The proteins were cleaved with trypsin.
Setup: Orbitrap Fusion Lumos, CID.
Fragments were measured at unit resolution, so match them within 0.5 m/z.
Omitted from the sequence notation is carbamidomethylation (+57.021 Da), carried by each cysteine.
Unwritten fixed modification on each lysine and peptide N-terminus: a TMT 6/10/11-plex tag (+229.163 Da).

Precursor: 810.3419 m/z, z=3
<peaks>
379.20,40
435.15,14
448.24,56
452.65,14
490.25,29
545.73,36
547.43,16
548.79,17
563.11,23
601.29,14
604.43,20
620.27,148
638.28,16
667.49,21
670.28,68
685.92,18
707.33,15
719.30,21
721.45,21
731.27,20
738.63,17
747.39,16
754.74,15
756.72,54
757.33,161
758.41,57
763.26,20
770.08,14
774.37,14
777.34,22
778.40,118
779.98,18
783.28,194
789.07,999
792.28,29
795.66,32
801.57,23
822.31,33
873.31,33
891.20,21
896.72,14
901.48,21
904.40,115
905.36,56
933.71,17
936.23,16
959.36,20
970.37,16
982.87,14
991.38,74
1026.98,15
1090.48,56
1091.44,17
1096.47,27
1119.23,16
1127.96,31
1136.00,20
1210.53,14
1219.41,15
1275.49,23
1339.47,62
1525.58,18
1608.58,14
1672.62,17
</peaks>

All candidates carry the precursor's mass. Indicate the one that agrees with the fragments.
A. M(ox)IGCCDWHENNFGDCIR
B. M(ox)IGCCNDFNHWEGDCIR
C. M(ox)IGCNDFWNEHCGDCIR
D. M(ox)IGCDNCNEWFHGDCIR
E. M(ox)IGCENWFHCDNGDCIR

D
Matches among the b and y ions: 14 for A, 15 for B, 16 for C, 27 for D and 12 for E.

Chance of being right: 99%
Ion assignments: 448.24 y3 | 563.11 y4 | 620.27 y5 | 757.33 y6 | 379.20 y6²⁺ | 904.40 y7 | 1090.48 y8 | 545.73 y8²⁺ | 667.49 y10²⁺ | 490.25 b2 | 822.31 b5 | 1096.47 b7 | 1339.47 b9 | 670.28 b9²⁺ | 1525.58 b10 | 763.26 b10²⁺ | 1672.62 b11 | 991.38 b14²⁺ | 1127.96 b16²⁺ | 758.41 y6 isotope | 1091.44 y8 isotope